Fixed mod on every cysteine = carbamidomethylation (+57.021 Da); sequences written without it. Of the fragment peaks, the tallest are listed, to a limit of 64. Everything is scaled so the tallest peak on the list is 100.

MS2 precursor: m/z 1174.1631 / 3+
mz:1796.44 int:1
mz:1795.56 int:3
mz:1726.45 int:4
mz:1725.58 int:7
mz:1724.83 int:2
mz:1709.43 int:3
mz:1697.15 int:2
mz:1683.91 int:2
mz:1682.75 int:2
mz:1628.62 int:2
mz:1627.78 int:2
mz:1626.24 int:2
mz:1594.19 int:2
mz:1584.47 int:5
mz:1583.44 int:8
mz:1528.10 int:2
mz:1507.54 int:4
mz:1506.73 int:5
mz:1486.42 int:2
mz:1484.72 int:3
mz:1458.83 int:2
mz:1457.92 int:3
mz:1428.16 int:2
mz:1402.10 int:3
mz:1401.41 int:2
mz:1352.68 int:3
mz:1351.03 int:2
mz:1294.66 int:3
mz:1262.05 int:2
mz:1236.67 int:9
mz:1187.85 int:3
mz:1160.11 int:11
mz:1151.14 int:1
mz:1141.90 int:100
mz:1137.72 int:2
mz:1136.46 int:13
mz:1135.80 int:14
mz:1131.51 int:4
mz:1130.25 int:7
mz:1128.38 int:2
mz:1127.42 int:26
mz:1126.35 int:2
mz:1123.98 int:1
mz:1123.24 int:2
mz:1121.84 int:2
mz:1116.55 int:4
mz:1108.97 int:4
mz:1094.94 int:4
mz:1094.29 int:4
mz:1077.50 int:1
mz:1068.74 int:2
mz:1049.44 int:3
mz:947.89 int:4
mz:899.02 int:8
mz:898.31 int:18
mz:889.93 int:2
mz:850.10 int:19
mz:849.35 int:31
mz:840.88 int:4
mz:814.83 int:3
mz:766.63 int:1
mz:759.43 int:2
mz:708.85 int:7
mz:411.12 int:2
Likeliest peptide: YTLTS[Phospho]TSDASGAEARPDACEKDFGAWPLS[Phospho]TR [0.10] or YTLTSTS[Phospho]DASGAEARPDACEKDFGAWPLS[Phospho]TR [0.10] or YTLT[Phospho]STSDASGAEARPDACEKDFGAWPLS[Phospho]TR [0.05] or YTLTS[Phospho]TSDASGAEARPDACEKDFGAWPLST[Phospho]R [0.05]
Assignments (best match): 1130.25 = y20-H3PO4++, 1131.51 = y10-H3PO4, 1136.46 = a11, 1141.90 = parent-H3PO4+++

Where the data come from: Organism(s): Mus musculus. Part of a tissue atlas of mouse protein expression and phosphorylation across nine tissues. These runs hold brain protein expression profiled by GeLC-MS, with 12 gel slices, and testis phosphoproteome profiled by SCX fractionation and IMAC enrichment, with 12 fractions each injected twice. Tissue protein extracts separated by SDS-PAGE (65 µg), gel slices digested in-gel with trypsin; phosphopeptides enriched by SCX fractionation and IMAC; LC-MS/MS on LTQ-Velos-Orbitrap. The sample: run type: fraction series; material: testis; extract: phosphopeptides, SCX-IMAC enrichment; fraction: 3. Digestion of the proteins employed trypsin. The technique used to fragment the peptides was CID. Fragment m/z values are accurate only to about 0.5.